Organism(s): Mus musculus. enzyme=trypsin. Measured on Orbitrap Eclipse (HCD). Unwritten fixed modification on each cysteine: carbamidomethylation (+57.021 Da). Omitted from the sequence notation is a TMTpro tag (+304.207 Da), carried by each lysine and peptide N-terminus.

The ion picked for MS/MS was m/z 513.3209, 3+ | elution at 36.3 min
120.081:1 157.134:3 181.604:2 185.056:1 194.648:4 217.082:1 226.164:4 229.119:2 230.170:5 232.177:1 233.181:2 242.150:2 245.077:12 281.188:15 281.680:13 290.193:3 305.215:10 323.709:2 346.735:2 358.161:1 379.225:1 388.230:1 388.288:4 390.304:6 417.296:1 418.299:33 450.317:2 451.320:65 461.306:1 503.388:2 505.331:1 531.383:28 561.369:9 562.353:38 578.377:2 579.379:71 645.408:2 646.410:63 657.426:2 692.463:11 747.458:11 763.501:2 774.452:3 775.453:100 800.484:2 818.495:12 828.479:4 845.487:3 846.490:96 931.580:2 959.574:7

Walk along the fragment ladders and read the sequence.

The neutral mass of the precursor (m/z 513.3209, 3+) is 1536.941 Da.

y-ion series, C-terminus onward, starting at 19.018 (water plus a proton):
y1 451.320: +432.302 = K(+304.21)
y2 579.379: +128.059 = Q
y3 692.463: +113.084 = L/I
y4 763.501: +71.038 = A
From the last y ion to the whole peptide (MH+): 774.45 = unidentified residues

b series, read from the N-terminus, beginning at a proton (1.007):
b1 418.299: +417.292 = L/I with the terminal +304.21
b2 531.383: +113.084 = L/I
b3 646.410: +115.027 = D
b4 775.453: +129.043 = E
b5 846.490: +71.037 = A
b6 959.574: +113.084 = L/I
Step from the final b ion to the whole peptide (MH+ - H2O): 560.36 = a gap that could be K(+304.21) + Q

The assignment is LIDEAIQK, and calculation gives its mass as 1536.937 Da. The mass differences alone cannot distinguish L from I.

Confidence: secure
Ion assignments: 775.45 is b(4)+; 846.49 is b(5)+; 579.38 is y(2)+; 451.32 is y(1)+; 646.41 is b(3)+; 562.35 is y(2)-NH3+; 418.30 is b(1)+; 531.38 is b(2)+; 281.68 is y(2)-NH3++; 818.50 is a(5)+; 245.08 is internal DE; 692.46 is y(3)+; 747.46 is a(4)+; 305.22 is whole tag; 561.37 is y(2)-H2O+; 959.57 is b(6)+; 390.30 is a(1)+; 226.16 is y(1)++; 828.48 is b(5)-H2O+; 290.19 is y(2)++; 242.15 is internal IQ; 229.12 is internal ID; 931.58 is a(6)+; 503.39 is a(2)+; 346.74 is y(3)++; 763.50 is y(4)+; 358.16 is internal IDE; 217.08 is internal DE-CO